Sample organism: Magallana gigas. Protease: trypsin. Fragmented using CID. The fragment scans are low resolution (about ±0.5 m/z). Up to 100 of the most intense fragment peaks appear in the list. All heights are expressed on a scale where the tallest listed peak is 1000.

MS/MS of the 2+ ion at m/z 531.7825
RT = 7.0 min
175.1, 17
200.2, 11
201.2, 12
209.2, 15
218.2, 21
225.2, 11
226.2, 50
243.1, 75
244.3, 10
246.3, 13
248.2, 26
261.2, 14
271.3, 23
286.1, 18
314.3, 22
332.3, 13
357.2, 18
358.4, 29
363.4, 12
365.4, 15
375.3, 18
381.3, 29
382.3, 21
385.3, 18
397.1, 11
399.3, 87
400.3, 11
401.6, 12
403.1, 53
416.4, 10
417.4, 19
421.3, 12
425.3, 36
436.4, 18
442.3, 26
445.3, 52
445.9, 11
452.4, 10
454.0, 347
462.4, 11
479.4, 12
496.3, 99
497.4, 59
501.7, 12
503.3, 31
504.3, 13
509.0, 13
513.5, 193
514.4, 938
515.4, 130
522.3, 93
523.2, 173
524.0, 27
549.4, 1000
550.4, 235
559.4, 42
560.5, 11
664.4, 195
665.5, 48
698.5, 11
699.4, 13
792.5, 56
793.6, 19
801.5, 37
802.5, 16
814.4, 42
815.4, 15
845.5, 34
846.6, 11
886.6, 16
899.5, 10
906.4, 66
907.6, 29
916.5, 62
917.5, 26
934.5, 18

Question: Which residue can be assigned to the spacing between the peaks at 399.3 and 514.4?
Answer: The match is aspartate (D): gap 115.1, residue mass 115.0.

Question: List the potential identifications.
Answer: GVNKDPSFAK
Probability: 99%

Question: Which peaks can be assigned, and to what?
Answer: 218.2 = y2+ | 243.1 = a3+ | 271.3 = b3+ | 381.3 = b4-H2O+ | 399.3 = b4+ | 400.3 = b4+ iso1 | 454.0 = y8++ | 496.3 = b5-H2O+ | 503.3 = y9++ | 514.4 = b5+ | 515.4 = b5+ iso1 | 522.3 = precursor-H2O++ | 549.4 = y5+ | 550.4 = y5+ iso1 | 664.4 = y6+ | 665.5 = y6+ iso1 | 792.5 = y7+ | 793.6 = y7+ iso1 | 845.5 = b8+ | 846.6 = b8+ iso1 | 906.4 = y8+ | 907.6 = y8+ iso1 | 916.5 = b9+ | 917.5 = b9+ iso1

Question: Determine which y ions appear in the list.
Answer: y2, y5, y6, y7, y8 and y9.

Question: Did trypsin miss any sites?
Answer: n = 1; after K4.

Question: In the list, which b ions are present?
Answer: b3, b4, b5, b8 and b9.